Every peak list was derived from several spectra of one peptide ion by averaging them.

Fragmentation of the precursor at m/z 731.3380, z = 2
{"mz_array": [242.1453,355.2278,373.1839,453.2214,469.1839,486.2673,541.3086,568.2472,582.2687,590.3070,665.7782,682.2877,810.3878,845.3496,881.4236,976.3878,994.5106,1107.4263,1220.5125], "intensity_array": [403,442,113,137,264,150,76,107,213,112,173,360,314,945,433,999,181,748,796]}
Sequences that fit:
#1 LQLMMYNDMFR (confidence 0.99)
Calculated monoisotopic mass: 1460.6614 Da
Ions assigned: y(3) = 453.2214; y(4) = 568.2472; y(5) = 682.2877; y(6) = 845.3496; y(7) = 976.3878; y(8) = 1107.4263; y(9) = 1220.5125; b(2) = 242.1453; b(3) = 355.2278; b(4) = 486.2673; y(10)-H2O++ = 665.7782; int. QLM = 373.1839

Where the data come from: Species: Zea mays. Peptide fragmentation: CID.